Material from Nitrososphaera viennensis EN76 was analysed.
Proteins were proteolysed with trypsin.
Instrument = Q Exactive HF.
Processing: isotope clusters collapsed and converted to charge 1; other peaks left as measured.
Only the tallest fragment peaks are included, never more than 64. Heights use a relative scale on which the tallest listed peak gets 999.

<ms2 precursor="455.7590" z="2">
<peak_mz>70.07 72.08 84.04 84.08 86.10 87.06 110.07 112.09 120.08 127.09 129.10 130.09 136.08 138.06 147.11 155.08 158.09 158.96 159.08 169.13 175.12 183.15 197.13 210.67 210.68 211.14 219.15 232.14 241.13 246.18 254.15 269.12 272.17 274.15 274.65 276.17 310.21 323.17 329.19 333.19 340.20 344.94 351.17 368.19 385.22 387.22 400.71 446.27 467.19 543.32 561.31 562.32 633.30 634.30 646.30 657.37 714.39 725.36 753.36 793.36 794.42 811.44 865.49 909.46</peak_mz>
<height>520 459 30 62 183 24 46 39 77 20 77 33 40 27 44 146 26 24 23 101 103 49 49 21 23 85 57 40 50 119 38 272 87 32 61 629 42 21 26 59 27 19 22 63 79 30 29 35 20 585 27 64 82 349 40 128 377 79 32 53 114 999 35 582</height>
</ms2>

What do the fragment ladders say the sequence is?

Precursor m/z 455.7590, charge 2+, neutral mass 909.503 Da.

The y-ion series, read from the C-terminus, with a start of 19.018 (water plus a proton):
y1 175.12: +156.10 = R
y2 232.14: +57.02 = G
y3 333.19: +101.05 = T
y4 446.27: +113.08 = L/I
y5 543.32: +97.05 = P
y6 657.37: +114.05 = N
y7 714.39: +57.02 = G
y8 811.44: +97.05 = P
Step from the final y ion to the whole peptide (MH+): 99.07 = V

Reading from the N-terminal end, the b series starts at a proton (1.007):
b2 197.13: +196.12 = perhaps P + V (order unknown)
b3 254.15: +57.02 = G
b4 368.19: +114.04 = N

Answer: the peptide is VPGNPITGR, with calculated mass 909.503 Da. The mass differences alone cannot distinguish L from I.

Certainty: very strong
Assignments: 70.07 is imm. P | 72.08 is imm. V | 86.10 is imm. L/I | 87.06 is imm. N | 112.09 is imm. R-NH3 | 127.09 is internal PG-CO | 155.08 is internal PG | 158.09 is y1-NH3 | 159.08 is internal TG | 169.13 is a2 | 175.12 is y1 | 183.15 is internal PI-CO | 197.13 is b2 | 211.14 is internal PI | 232.14 is y2 | 254.15 is b3 | 269.12 is internal PGN | 272.17 is y5++ | 329.19 is y6++ | 333.19 is y3 | 340.20 is a4 | 351.17 is b4-NH3 | 368.19 is b4 | 446.27 is y4 | 543.32 is y5 | 657.37 is y6 | 714.39 is y7 | 794.42 is y8-NH3 | 811.44 is y8